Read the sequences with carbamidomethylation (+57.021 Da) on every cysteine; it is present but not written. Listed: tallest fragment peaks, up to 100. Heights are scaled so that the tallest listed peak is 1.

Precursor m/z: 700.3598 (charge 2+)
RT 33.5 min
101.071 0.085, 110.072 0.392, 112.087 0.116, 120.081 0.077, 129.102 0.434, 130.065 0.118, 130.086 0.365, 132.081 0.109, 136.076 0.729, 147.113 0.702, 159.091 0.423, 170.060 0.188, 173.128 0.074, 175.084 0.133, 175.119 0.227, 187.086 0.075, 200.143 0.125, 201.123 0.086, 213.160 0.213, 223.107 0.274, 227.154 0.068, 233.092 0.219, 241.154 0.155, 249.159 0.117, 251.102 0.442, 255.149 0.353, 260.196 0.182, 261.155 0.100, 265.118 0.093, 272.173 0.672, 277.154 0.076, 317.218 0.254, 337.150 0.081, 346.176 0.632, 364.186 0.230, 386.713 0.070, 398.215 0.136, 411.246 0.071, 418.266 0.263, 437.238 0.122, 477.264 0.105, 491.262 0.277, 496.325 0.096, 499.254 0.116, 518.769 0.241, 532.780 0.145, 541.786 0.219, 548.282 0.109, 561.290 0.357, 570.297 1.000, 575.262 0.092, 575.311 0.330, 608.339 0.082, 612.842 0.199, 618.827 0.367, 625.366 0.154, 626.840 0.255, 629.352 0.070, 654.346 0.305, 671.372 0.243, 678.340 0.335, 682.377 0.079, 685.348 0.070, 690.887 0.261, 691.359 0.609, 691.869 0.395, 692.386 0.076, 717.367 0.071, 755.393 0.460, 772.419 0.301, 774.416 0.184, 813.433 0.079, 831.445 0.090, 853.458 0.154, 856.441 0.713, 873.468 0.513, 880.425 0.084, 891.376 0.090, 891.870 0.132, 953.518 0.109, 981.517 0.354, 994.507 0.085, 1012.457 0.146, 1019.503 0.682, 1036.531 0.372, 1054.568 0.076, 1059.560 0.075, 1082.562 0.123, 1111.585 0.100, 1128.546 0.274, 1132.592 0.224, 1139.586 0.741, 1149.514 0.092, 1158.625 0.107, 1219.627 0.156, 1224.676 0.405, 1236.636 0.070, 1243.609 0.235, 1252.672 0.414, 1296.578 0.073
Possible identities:
- YSLYTTGWRPR, probability 99%
Calculated monoisotopic mass: 1398.7044 Da | Error: +0.4 ppm | Bond coverage: 8 of 10 | Source protein: EMILIN-3 (EMILIN3, Q9NT22) | Position in protein: 39-49 | Neutral mass: 1398.705 Da | Order not fixed by the main ion series: G7-R9
Peak annotations:
Imm-R-NH3 112.09
Imm-Y 136.08
Imm-W 159.09
internal SL-CO 173.13
y1 175.12
internal SL 201.12
a2 223.11
b2-H2O 233.09
internal LY-CO 249.16
b2 251.10
internal YT 265.12
y2 272.17
internal LY 277.15
b3-H2O 346.18
b3 364.19
y6²⁺ 386.71
y3-NH3 411.25
y7²⁺ 437.24
y8²⁺ 518.77
y9²⁺ 575.31
y10²⁺ 618.83
y5-NH3 654.35
y5 671.37
p-H2O²⁺ 691.36
y6-NH3 755.39
y6 772.42
y7-NH3 856.44
y7 873.47
y8-NH3 1019.50
y8 1036.53
b9 1128.55
y9-NH3 1132.59
y10-NH3 1219.63
y10 1236.64

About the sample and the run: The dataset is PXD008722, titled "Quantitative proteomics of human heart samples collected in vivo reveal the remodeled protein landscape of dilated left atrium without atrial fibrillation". The origin of the sample is Homo sapiens. Proteolysis: trypsin. MS instrument: Q Exactive | fragmentation: HCD.